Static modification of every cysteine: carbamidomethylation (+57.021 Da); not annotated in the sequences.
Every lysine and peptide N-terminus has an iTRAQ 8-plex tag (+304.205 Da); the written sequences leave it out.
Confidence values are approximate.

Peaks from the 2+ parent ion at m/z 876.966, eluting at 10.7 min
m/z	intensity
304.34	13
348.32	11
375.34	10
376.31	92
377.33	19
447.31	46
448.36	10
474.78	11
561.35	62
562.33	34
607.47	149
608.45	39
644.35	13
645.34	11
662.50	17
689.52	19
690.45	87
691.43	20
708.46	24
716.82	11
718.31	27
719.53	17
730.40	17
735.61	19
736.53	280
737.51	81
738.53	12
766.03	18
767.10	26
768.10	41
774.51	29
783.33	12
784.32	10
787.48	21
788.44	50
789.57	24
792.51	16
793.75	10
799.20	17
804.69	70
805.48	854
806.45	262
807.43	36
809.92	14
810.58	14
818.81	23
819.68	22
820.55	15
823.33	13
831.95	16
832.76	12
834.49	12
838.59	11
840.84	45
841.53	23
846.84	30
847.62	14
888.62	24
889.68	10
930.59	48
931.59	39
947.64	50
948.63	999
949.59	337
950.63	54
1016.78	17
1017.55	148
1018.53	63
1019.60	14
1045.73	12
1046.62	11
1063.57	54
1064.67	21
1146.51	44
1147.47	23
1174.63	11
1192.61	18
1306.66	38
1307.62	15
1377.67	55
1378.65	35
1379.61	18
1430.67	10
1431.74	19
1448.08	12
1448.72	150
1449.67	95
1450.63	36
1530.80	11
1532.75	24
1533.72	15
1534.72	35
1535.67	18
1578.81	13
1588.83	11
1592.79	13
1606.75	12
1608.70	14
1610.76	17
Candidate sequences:
  AANEDPDEKR | firm, 99%
Chemical formula: C59[13C]14H121N21[15N]2O26; Monoisotopic mass: 1751.9263 Da; Bond coverage: 7 of 9
Identified fragments: y5 = 948.63, b5 = 805.48, y5 isotope = 949.59, y3 = 736.53, b5 isotope = 806.45, y2 = 607.47, b7 = 1017.55, b1 = 376.31, b4 = 690.45, y3 isotope = 737.51, b7 isotope = 1018.53, b3 = 561.35, y9 = 1377.67, y6 = 1063.57, b5-17 = 788.44, y5-18 = 930.59, b2 = 447.31, b8 = 1146.51, y2 isotope = 608.45, y8 = 1306.66, y9 isotope = 1378.65, b5-17 isotope = 789.57, b8 isotope = 1147.47, y6 isotope = 1064.67, b5-18 = 787.48, b4 isotope = 691.43, b1 isotope = 377.33, y8 isotope = 1307.62, b2 isotope = 448.36

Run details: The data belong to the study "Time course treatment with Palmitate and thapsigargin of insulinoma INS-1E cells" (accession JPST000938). The origin of the sample is Rattus rattus. Experimental condition: material: INS-1E insulinoma cells; strain: INS-1E. Cleaved with trypsin. Fragment spectra were generated by CID and measured on LTQ Orbitrap Velos. Low-resolution MS/MS; allow 0.5 m/z on fragment masses.